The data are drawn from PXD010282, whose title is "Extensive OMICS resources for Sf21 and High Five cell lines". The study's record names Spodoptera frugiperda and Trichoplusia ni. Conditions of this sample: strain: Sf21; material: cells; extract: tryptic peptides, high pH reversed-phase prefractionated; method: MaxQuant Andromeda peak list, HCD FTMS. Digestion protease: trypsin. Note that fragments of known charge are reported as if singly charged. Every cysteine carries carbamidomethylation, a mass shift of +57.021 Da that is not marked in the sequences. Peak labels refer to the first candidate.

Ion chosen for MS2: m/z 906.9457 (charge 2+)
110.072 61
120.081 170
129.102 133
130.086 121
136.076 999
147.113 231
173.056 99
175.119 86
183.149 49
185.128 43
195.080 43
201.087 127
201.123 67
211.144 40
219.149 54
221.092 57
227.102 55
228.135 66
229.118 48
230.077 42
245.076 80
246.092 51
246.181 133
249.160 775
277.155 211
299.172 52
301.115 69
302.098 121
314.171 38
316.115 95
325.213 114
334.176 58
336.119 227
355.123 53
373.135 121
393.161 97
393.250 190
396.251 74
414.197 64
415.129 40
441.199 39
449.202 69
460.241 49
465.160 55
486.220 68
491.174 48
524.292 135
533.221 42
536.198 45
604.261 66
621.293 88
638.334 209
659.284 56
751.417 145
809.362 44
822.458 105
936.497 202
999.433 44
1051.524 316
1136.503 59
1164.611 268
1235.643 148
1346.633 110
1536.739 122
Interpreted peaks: 147.113 [y1]; 246.181 [y2]; 393.250 [y3]; 524.292 [y4]; 638.334 [y5]; 751.417 [y6]; 822.458 [y7]; 936.497 [y8]; 1051.524 [y9]; 1164.611 [y10]; 1235.643 [y11]; 1536.739 [y14]; 277.155 [b2]; 334.176 [b3]; 449.202 [b4]; 129.102 [y1-H2O]; 130.086 [y1-NH3]; 460.241 [y8-NH3++]; 249.160 [a2]; 173.056 [internal GD]; 185.128 [internal AL]; 201.087 [internal EA]; 201.123 [internal LD-CO]; 221.092 [internal YG]; 228.135 [internal LN]; 229.118 [internal LD]; 230.077 [internal DN]; 245.076 [internal DE]; 246.092 [internal NM]; 299.172 [internal NAL]; 301.115 [internal DNA]; 302.098 [internal GDE]; 314.171 [internal EAL]; 316.115 [internal DEA]; 336.119 [internal YGD]; 373.135 [internal GDEA]; 393.161 [internal NMF]; 414.197 [internal ALDN]; 465.160 [internal YGDE]; 120.081 [imm F]; 136.076 [imm Y]
Plausible peptides:
#1 LYGDEALDNALNMFVK: 99%
Monoisotopic mass: 1811.8764 Da
Error: +0.3 ppm
Bonds covered: 14 of 15
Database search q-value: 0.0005
Observed mass: 1811.877 Da
Order not shown by the fragments: L1-Y2